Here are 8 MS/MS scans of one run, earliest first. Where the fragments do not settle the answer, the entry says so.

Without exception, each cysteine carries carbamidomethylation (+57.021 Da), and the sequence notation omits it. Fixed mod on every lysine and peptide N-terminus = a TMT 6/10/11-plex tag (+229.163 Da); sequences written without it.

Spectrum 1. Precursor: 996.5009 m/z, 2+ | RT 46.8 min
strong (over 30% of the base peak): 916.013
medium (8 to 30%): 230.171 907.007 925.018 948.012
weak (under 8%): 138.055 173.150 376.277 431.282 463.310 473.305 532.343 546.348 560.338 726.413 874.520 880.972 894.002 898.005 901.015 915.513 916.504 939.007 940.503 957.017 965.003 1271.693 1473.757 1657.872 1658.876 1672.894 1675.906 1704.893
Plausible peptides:
1) SRSPS(ph)TESQLM(ox)SK (prob. 0.40)
2) SRSPSTES(ph)QLM(ox)SK (prob. 0.25)
3) SRSPST(ph)ESQLM(ox)SK (prob. 0.20)
4) SRS(ph)PSTESQLM(ox)SK (prob. 0.05)
The site of the modification is ambiguous.
Precursor neutral mass: 1990.987 Da
Peaks accounted for for the first candidate:
y1	376.28
y2	463.31
b2	473.31
b3	560.34
y3-CH4SO	546.35
y6-CH4SO	874.52
b5-H3PO4	726.41
a3	532.34
cleaved tag	230.17

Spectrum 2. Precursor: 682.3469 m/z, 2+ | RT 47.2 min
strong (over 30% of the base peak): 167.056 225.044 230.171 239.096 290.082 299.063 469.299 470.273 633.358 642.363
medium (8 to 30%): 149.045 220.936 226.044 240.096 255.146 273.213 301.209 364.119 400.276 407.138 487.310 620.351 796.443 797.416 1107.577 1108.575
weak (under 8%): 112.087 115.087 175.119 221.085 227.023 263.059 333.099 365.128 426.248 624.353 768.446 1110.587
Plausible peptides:
1) AVS(ph)PTEPTPR (prob. 0.98)
Elemental formula: C53[13C]4H96N14[15N]O21P
Share of listed intensity explained: 34%
Precursor neutral mass: 1362.679 Da
Peaks accounted for:
y1	175.12
y4	470.27
y7	797.42
b1	301.21
b2	400.28
y2-NH3	255.15
b3-H3PO4	469.30
b6-H3PO4	796.44
a1	273.21
precursor-H3PO4++	633.36
immonium R-NH3	112.09
cleaved tag	230.17

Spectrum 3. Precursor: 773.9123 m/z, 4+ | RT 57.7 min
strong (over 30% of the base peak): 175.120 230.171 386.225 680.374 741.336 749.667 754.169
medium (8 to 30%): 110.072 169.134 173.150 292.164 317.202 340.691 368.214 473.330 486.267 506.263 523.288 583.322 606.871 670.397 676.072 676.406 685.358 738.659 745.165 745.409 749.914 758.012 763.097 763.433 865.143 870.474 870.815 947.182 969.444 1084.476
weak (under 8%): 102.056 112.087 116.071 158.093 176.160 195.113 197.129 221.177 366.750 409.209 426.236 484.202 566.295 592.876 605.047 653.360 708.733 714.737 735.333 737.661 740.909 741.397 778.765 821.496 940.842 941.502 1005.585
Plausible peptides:
1) SS(ph)PKTPPRRPVPVADCEPPPVDR (prob. 0.85)
Elemental formula: C126[13C]8H221N36[15N]2O41PS
Share of listed intensity explained: 47%
Precursor neutral mass: 3091.620 Da
Peaks accounted for:
y1	175.12
y3++	195.11
y4	486.27
y5	583.32
y5++	292.16
y6	680.37
y6++	340.69
y8	969.44
y9	1084.48
y18+++	685.36
y21+++	870.47
b1	317.20
b2	484.20
b14+++	670.40
b15+++	708.73
y1-NH3	158.09
y5-NH3	566.30
b2-H3PO4	386.23
internal PPVD	409.21
internal PPPVD	506.26
immonium E	102.06
immonium R-NH3	112.09
cleaved tag	230.17
y21+++ isotope	870.82

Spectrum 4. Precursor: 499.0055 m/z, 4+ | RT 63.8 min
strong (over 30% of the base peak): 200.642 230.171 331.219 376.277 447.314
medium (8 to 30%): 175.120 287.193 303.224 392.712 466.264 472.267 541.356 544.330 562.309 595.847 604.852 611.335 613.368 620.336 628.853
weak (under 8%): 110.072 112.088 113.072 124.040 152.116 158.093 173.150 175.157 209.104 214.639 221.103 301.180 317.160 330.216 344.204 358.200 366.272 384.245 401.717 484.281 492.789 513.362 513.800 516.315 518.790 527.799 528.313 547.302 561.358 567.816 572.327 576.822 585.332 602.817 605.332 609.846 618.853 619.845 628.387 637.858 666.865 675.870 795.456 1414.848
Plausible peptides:
1) TPLSNS(ph)RSS(ph)LNAK (prob. 0.60)
2) TPLSNS(ph)RS(ph)SLNAK (prob. 0.20)
3) TPLSNSRS(ph)S(ph)LNAK (prob. 0.10)
The site of the modification is ambiguous.
Precursor neutral mass: 1991.993 Da
Peaks accounted for for the first candidate:
y1	376.28
y2	447.31
y3	561.36
b1	331.22
b3	541.36
b4	628.39
y3-NH3	544.33
b7-H3PO4++	484.28
b8-H3PO4++	527.80
a1	303.22
a3	513.36
immonium R-NH3	112.09
cleaved tag	230.17

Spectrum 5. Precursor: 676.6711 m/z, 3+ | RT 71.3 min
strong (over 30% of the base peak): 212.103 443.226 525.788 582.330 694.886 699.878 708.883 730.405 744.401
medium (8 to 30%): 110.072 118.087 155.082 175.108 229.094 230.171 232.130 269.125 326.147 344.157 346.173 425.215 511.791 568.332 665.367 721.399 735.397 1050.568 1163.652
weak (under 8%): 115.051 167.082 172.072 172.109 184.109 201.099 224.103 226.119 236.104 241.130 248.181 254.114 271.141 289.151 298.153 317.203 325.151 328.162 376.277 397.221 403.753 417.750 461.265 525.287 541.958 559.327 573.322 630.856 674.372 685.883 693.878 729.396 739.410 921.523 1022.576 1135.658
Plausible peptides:
1) SCKSELPSS(ph)APGGGGV (prob. 0.50)
2) SCKSELPS(ph)SAPGGGGV (prob. 0.50)
The site of the modification is ambiguous.
Precursor neutral mass: 2026.991 Da
Peaks accounted for for the first candidate:
y1	118.09
y2	175.11
y3	232.13
y4	289.15
y5	346.17
y6	443.23
b1	317.20
b3++	417.75
b4	921.52
b4++	461.27
b5	1050.57
b5++	525.79
b6	1163.65
b6++	582.33
b7++	630.86
b8++	674.37
y4-H2O	271.14
b6-H2O++	573.32
b8-H2O++	665.37
b9-H3PO4++	708.88
b10-H3PO4++	744.40
a5	1022.58
a6	1135.66
internal GG	115.05
internal PG	155.08
internal GGG	172.07
internal PGG	212.10
internal APG	226.12
internal GGGG	229.09
internal PGGG	269.13
internal PGGGG	326.15
cleaved tag	230.17

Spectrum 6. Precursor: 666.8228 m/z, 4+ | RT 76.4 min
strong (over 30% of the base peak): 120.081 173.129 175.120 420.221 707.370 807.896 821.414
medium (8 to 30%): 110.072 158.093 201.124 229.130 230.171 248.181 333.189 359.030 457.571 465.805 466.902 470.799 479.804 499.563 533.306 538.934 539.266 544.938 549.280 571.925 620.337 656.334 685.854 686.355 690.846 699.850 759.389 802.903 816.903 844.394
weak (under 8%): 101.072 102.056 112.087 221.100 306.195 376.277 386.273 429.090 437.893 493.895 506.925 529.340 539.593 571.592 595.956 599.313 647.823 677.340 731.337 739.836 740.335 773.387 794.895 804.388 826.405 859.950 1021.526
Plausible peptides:
1) RGVS(ph)GDREENSFSLNSSISSAR (prob. 0.99)
Elemental formula: C102[13C]4H176N34[15N]O43P
Share of listed intensity explained: 56%
Precursor neutral mass: 2663.262 Da
Peaks accounted for:
y1	175.12
y3	333.19
y4	420.22
y5	533.31
y6	620.34
y7	707.37
y8	821.41
y10	1021.53
b1	386.27
b11+++	499.56
y1-NH3	158.09
y2-NH3	229.13
y8-NH3	804.39
b4-H3PO4++	306.20
b9-H3PO4++	599.31
b10-H3PO4++	656.33
b11-H3PO4++	699.85
b11-H2O++	739.84
b12-H3PO4++	773.39
b13-H3PO4++	816.90
internal SL-CO	173.13
internal SL	201.12
immonium E	102.06
immonium R-NH3	112.09
immonium F	120.08
cleaved tag	230.17
b11-H2O++ isotope	740.34

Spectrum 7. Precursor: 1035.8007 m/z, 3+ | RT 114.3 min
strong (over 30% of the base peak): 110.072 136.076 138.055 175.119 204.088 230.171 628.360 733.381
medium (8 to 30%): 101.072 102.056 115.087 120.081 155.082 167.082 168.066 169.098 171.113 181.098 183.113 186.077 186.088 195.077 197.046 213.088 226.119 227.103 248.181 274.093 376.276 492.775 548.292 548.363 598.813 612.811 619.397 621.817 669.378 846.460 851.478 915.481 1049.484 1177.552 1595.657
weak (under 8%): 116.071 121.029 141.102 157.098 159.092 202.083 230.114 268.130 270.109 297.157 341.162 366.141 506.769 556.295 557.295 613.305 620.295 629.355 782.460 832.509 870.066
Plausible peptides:
1) GM(ox)EGLIS(ph)PTEAVGNSCGASSSCPGWLR (prob. 0.90)
Elemental formula: C122[13C]4H203N35[15N]O47PS3
Share of listed intensity explained: 33%
Precursor neutral mass: 3104.380 Da
Peaks accounted for:
y1	175.12
y5	628.36
y9	1049.48
y11	1177.55
y15	1595.66
b4	620.30
b5	733.38
b6	846.46
b4-CH4SO	556.30
b5-CH4SO	669.38
b6-CH4SO	782.46
b7-H3PO4	915.48
immonium E	102.06
immonium W	159.09
cleaved tag	230.17

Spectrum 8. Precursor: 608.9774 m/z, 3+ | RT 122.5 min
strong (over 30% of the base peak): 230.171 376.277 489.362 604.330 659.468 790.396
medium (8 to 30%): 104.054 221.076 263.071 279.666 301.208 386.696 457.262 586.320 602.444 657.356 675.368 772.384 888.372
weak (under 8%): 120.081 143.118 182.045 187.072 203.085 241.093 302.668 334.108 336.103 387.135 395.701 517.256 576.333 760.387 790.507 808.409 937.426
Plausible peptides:
1) ASS(ph)FADM(ox)MGILK (prob. 0.65)
2) AS(ph)SFADM(ox)MGILK (prob. 0.35)
The site of the modification is ambiguous.
Precursor neutral mass: 1823.910 Da
Peaks accounted for for the first candidate:
y1	376.28
y2	489.36
y3	602.44
y4	659.47
y5	790.51
b1	301.21
b6	888.37
b3-H3PO4	457.26
b4-H3PO4	604.33
b5-H3PO4	675.37
b6-H3PO4	790.40
b7-H3PO4	937.43
internal AD	187.07
internal DM(ox)	263.07
internal ADM(ox)	334.11
internal M(ox)MG	336.10
immonium M	104.05
immonium F	120.08
cleaved tag	230.17

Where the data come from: Species sampled: Mus musculus. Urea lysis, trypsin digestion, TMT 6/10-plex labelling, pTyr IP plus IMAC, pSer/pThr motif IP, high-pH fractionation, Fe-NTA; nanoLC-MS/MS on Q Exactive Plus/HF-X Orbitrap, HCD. The sample: method: TMT labelled, phosphopeptide enrichment, LC-MS/MS. Proteolytic enzyme: trypsin. Fragmentation type: HCD.